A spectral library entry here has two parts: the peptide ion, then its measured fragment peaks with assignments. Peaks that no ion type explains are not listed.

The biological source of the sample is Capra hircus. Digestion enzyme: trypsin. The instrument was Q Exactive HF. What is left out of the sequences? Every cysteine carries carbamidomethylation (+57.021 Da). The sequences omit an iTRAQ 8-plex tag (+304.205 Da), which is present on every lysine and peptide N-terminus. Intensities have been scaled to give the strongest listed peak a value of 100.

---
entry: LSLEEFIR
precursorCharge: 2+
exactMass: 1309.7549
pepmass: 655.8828
mass_to_charge: [1023.554, 893.473, 876.495, 848.497, 806.438, 747.454, 693.359, 675.349, 618.403, 564.315, 547.292, 505.325, 487.315, 435.271, 418.301, 418.240, 406.160, 390.298, 288.202, 277.119, 271.176, 261.160, 259.091, 243.134, 233.164, 201.123, 175.119, 173.129, 158.093, 112.087, 102.055]
height: [9, 89, 36, 8, 24, 29, 22, 8, 19, 46, 9, 19, 14, 42, 37, 12, 10, 10, 10, 8, 20, 10, 18, 11, 17, 14, 100, 8, 17, 9, 19]
annotation: ["b6+", "y7+", "b5+", "a5+", "y6+", "b4+", "y5+", "y5-H2O+", "b3+", "y4+", "y4-NH3+", "b2+", "b2-H2O+", "y3+", "b1+", "y3-NH3+", "internal EEF", "a1+", "y2+", "internal EF", "y2-NH3+", "internal FI", "internal EE", "internal LE", "internal FI-CO", "internal SL", "y1+", "internal SL-CO", "y1-NH3+", "immonium R-NH3", "immonium E"]
Assignment confidence: secure, 99%

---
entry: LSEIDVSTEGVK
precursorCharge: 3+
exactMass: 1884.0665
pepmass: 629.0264
mass_to_charge: [1030.570, 961.548, 924.525, 862.477, 844.463, 837.488, 747.450, 736.443, 634.367, 616.357, 607.404, 606.375, 550.383, 505.326, 487.315, 451.314, 445.192, 418.292, 390.296, 305.208, 288.118, 231.098, 229.118, 217.082, 203.102, 189.087, 187.108, 187.072, 171.077, 161.092, 157.096, 129.102, 102.055]
height: [9, 12, 5, 100, 4, 5, 19, 8, 61, 8, 37, 8, 12, 14, 9, 67, 6, 44, 4, 15, 5, 7, 10, 7, 6, 5, 12, 5, 9, 3, 4, 9, 19]
annotation: ["b7-H2O+", "b6+", "y6+", "b5+", "b5-H2O+", "y5+", "b4+", "y4+", "b3+", "b3-H2O+", "y3+", "a3+", "y2+", "b2+", "b2-H2O+", "y1+", "internal SEID", "b1+", "a1+", "tag ion", "internal TEG", "internal TE", "internal ID", "internal SE", "internal TE-CO", "internal ST", "internal VS", "internal EG", "internal ST-H2O", "internal ST-CO", "internal GV", "internal GV-CO", "immonium E"]
Assignment confidence: secure, 99%

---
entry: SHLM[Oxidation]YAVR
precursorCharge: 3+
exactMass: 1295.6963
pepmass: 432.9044
mass_to_charge: [704.404, 591.325, 529.300, 511.288, 508.288, 501.305, 395.213, 392.240, 345.226, 265.154, 257.164, 256.149, 235.106, 175.119, 171.113, 158.093, 136.076, 112.087, 110.071]
height: [13, 32, 11, 6, 11, 6, 5, 38, 5, 12, 5, 9, 4, 24, 4, 5, 13, 6, 100]
annotation: ["y6-CH4SO+", "y5-CH4SO+", "b2+", "b2-H2O+", "y4+", "a2+", "b4++", "b1+", "y3+", "b2++", "y2-NH3+", "b2-H2O++", "internal YA", "y1+", "internal AV", "y1-NH3+", "immonium Y", "immonium R-NH3", "immonium H"]
Assignment confidence: probable, 95%

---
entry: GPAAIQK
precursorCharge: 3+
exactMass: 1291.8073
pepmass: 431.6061
mass_to_charge: [692.458, 601.357, 579.372, 573.362, 562.347, 561.359, 530.318, 502.324, 451.315, 362.230, 305.209, 101.071]
height: [4, 42, 14, 17, 22, 8, 59, 19, 47, 100, 20, 15]
annotation: ["y3+", "b4+", "y2+", "a4+", "y2-NH3+", "y2-H2O+", "b3+", "a3+", "y1+", "b1+", "tag ion", "immonium Q"]
Assignment confidence: secure, 99%

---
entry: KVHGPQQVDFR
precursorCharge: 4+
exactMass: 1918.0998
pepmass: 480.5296
mass_to_charge: [946.473, 889.448, 792.395, 775.375, 737.511, 664.341, 647.319, 536.284, 515.829, 487.320, 437.217, 419.267, 418.790, 369.256, 344.223, 325.216, 322.188, 305.209, 305.161, 283.141, 226.118, 195.088, 175.119, 158.092, 155.081, 127.086, 110.071, 101.071]
height: [7, 7, 9, 15, 7, 16, 7, 6, 13, 10, 10, 10, 50, 100, 11, 7, 97, 16, 9, 5, 9, 5, 27, 10, 12, 21, 89, 16]
annotation: ["y8+", "y7+", "y6+", "y6-NH3+", "b1+", "y5+", "y5-NH3+", "y4+", "b4++", "b3++", "y3+", "b6+++", "b2++", "b1++", "b4+++", "b3+++", "y2+", "tag ion", "y2-NH3+", "internal GPQ", "internal PQ", "internal HG", "y1+", "y1-NH3+", "internal GP", "internal GP-CO", "immonium H", "immonium Q"]
Assignment confidence: secure, 99%

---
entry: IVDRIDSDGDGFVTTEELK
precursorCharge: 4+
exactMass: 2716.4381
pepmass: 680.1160
mass_to_charge: [1447.729, 822.490, 797.904, 724.369, 695.857, 693.438, 638.347, 632.389, 609.831, 564.396, 508.805, 451.315, 418.291, 102.055]
height: [8, 9, 43, 100, 39, 14, 6, 10, 21, 27, 12, 88, 24, 19]
annotation: ["b11+", "y4+", "b12++", "b11++", "b10++", "y3+", "b9++", "b3+", "b8++", "y2+", "b6++", "y1+", "b1+", "immonium E"]
Assignment confidence: secure, 99%